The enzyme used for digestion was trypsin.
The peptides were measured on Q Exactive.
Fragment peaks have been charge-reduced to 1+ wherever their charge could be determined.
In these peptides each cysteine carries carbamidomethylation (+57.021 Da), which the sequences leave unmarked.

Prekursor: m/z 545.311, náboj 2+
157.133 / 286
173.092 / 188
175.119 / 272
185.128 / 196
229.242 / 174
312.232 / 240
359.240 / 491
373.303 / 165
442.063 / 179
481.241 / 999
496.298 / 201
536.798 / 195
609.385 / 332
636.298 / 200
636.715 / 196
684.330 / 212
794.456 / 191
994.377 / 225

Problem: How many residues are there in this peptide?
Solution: 10 residues in total.

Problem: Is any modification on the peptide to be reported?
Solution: Yes, the peptide carries cyclisation to pyroglutamate on the N-terminus.

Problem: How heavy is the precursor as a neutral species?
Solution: Mass (neutral) 1088.607 Da, computed as (m/z − 1.00728) × 2.

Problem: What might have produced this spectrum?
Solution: [Gln->pyro-Glu]-QLANALHAIR
How sure: 99%

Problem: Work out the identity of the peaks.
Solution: 157.133: internal LA-CO; 175.119: y1; 185.128: internal LA; 359.240: y3; 481.241: b5; 496.298: y4; 536.798: precursor-NH3(2+); 609.385: y5; 794.456: y7

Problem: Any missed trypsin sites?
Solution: No.

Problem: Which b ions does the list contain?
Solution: b5.

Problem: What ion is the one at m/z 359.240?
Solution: m/z 359.240 is assigned as y3, that is, the last 3 residues (AIR), charge 1+.